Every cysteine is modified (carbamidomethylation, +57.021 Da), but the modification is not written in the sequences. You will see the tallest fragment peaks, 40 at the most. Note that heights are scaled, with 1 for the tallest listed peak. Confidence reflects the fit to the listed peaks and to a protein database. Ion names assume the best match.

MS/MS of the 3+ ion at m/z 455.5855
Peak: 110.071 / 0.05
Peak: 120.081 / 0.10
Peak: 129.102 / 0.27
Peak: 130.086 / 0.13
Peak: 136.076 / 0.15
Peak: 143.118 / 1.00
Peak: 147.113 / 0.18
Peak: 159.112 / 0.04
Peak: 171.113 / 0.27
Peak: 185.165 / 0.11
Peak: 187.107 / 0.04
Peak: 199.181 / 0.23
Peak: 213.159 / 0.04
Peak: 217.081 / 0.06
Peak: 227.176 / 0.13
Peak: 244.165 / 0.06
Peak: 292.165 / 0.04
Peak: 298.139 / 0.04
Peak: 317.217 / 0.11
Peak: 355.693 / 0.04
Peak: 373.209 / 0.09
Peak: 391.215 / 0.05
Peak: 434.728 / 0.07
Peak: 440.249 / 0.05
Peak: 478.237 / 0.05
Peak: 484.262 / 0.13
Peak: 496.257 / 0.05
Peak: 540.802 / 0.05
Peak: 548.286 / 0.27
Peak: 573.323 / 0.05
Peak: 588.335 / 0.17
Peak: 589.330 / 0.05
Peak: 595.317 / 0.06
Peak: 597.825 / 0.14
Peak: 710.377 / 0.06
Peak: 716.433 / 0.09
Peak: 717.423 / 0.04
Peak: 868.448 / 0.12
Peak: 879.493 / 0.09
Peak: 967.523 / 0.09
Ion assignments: y1 (147.113) | y3 (317.217) | y3++ (159.112) | y6 (588.335) | y7 (716.433) | y8 (879.493) | y8++ (440.249) | y10++ (548.286) | y11++ (597.825) | b2 (171.113) | y1-H2O (129.102) | y1-NH3 (130.086) | y9-NH3++ (496.257) | a2 (143.118) | internal-LV-CO (185.165) | internal-VS (187.107) | internal-LV (213.159) | internal-SE (217.081) | internal-YK (292.165) | imm(Y) (136.076)
Proposed sequence: GLVSEYKGVDGLK (prob. 0.99)
Mods: none
Formula: C61H101N15O20
Share of listed intensity explained: 68%
Source protein: serine-type D-Ala-D-Ala carboxypeptidase (BATR1942_18660, A0ABM5M3G3)
Protein's organism: Bacillus atrophaeus
Observed mass: 1363.735 Da
Another precursor seems to contribute: AVLIVSAHSLPEK/3 at m/z 455.27, with y3 (373.209) | y5 (573.323) | y8 (868.448) | y9 (967.523)

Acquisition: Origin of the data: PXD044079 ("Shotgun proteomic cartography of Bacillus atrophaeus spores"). The sample is from Bacillus atrophaeus ATCC 9372. Conditions of this sample: strain: ATCC 9372; material: spores; extract: SDS-PAGE single band, trypsin digest. The peptides come from proteins digested with trypsin. Mass spectrometer used: Q Exactive HF.